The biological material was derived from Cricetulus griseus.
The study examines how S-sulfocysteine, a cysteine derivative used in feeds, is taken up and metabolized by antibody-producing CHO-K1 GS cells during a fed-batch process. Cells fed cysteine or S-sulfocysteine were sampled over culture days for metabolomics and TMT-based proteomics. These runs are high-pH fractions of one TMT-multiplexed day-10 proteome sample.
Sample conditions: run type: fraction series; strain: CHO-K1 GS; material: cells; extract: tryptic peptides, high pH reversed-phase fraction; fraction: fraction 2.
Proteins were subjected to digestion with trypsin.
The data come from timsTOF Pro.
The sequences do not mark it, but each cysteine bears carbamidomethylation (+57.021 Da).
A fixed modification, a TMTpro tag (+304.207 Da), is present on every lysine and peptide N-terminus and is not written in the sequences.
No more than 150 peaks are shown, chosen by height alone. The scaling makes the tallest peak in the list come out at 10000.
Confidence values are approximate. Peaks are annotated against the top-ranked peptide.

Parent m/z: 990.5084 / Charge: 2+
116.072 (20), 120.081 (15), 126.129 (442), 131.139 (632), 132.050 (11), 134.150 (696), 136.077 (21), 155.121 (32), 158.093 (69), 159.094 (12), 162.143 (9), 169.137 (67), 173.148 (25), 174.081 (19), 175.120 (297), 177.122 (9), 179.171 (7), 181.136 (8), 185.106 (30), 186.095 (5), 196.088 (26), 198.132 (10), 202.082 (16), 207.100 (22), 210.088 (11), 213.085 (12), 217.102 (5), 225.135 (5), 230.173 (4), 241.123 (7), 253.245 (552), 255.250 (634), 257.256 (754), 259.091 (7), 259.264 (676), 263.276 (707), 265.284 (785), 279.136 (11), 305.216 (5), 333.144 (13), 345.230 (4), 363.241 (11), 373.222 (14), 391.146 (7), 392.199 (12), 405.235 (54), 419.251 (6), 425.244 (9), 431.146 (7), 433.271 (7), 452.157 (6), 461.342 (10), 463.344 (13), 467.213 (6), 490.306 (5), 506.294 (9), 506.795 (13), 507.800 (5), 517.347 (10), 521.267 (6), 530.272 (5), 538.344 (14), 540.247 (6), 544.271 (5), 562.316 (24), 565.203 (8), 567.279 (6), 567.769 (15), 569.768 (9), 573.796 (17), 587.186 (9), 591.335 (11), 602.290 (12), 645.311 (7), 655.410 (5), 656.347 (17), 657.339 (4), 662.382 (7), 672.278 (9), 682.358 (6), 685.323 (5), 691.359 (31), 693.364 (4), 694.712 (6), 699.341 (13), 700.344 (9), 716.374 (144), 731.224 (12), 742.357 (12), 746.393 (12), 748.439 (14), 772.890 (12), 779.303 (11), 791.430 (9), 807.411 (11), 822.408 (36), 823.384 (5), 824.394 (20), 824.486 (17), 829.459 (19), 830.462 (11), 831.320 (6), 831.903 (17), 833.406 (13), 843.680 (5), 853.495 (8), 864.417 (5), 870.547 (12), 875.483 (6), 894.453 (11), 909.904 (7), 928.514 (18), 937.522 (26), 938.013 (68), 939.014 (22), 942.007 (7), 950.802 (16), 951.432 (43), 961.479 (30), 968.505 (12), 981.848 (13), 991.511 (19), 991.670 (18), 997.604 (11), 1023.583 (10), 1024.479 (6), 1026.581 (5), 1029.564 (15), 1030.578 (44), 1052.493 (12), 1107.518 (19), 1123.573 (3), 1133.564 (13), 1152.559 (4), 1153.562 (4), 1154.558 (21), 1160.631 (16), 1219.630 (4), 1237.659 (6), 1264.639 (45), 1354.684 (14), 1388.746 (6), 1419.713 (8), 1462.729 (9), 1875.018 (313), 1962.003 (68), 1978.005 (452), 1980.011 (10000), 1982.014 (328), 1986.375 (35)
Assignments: 126.129 tag reporter; 131.139 tag reporter; 134.150 tag reporter; 158.093 y1-NH3; 175.120 y1; 305.216 tag ion; 405.235 y3; 433.271 b2; 506.294 y9-H2O²⁺; 562.316 b3; 602.290 y5-NH3; 691.359 b4; 699.341 y6-NH3; 700.344 y6-NH3+i; 716.374 y6; 822.408 b5; 829.459 y7; 830.462 y7+i; 928.514 y8; 951.432 b6; 1029.564 y9; 1052.493 b7; 1133.564 b8-H2O; 1264.639 b9; 1980.011 precursor
Suggested sequence: GAEEMETVIPVDVMR
Estimated probability: 60%
Other possibilities: another sequence or form (prob. 40%)